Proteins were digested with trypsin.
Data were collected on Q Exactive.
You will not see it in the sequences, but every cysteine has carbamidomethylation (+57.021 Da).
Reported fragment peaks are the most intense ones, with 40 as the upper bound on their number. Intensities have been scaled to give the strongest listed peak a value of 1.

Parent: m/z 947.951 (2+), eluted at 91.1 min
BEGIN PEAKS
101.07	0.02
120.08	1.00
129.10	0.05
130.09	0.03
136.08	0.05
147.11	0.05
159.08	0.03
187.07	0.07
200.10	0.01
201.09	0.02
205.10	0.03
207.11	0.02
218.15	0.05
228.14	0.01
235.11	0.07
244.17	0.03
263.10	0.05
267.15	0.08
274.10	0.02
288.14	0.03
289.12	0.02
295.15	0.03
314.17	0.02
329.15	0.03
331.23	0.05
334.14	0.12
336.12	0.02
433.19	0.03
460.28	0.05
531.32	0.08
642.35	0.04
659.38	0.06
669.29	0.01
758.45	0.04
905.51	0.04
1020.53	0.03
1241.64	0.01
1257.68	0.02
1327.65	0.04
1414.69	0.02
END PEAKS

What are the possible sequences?
1) ADFFSSGYDFVQAELAK (near certain)

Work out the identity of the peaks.
* 120.08 = imm F
* 334.14 = b3
* 267.15 = internal FF-CO
* 531.32 = y5
* 187.07 = b2
* 235.11 = internal FS
* 659.38 = y6
* 460.28 = y4
* 129.10 = y1-H2O
* 147.11 = y1
* 263.10 = internal DF
* 331.23 = y3
* 218.15 = y2
* 136.08 = imm Y
* 1327.65 = y12
* 905.51 = y8
* 642.35 = y6-NH3
* 758.45 = y7
* 130.09 = y1-NH3
* 295.15 = internal FF
* 329.15 = internal QAE
* 1020.53 = y9
* 159.08 = a2
* 1414.69 = y13
* 101.07 = imm Q
* 314.17 = internal AEL
* 336.12 = internal GYD
* 207.11 = internal FS-CO
* 201.09 = internal AE
* 200.10 = internal QA
* 228.14 = internal VQ

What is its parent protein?
Glycosyl hydrolase family 13 catalytic domain-containing protein (HMPREF9195_02376, A0AA87NNQ5, Treponema medium), residues 100 to 116.